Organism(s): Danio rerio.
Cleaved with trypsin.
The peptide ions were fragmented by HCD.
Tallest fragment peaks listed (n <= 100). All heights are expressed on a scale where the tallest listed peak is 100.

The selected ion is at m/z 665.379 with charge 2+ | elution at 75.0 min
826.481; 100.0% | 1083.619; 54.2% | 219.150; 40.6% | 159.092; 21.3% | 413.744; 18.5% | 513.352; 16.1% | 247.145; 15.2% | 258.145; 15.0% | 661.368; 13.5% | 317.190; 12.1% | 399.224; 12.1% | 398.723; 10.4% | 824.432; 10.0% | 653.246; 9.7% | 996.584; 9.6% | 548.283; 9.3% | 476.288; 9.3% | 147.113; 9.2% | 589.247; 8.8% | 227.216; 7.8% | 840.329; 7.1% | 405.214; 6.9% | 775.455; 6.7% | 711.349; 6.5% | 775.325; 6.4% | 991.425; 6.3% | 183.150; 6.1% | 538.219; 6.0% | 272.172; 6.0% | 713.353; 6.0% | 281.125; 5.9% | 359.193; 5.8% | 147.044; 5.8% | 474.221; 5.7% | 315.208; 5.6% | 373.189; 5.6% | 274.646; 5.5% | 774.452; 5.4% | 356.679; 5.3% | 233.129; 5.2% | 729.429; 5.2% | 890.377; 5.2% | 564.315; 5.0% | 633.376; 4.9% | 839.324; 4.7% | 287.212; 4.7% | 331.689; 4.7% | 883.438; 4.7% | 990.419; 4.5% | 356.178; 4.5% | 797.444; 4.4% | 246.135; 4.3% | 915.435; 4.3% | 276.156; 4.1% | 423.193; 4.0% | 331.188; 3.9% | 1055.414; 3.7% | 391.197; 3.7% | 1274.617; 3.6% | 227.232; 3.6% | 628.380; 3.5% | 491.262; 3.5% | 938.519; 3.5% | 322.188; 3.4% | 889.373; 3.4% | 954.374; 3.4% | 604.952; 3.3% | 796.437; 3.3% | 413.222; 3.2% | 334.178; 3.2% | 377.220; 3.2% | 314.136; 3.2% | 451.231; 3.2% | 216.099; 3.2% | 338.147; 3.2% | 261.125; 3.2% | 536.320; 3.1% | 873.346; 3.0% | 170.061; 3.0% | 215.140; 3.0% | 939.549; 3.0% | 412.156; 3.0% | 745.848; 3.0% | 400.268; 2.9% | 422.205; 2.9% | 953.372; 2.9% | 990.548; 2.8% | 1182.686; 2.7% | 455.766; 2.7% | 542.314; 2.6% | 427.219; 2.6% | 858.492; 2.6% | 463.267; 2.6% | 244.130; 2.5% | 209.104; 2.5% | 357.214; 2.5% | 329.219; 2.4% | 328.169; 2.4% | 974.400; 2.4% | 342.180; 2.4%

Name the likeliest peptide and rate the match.
  FVSGLPTDIKPR [99%]

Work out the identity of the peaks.
219.150 → a2
244.130 → int. VSG
247.145 → b2
258.145 → int. SGL
272.172 → y2
314.136 → int. PTD
334.178 → b3
357.214 → int. DIK
373.189 → b4-H2O
391.197 → b4
400.268 → y3
413.744 → y7++
427.219 → int. LPTD
513.352 → y4
542.314 → y10++
628.380 → y5
729.429 → y6
826.481 → y7
996.584 → y9
1083.619 → y10
1182.686 → y11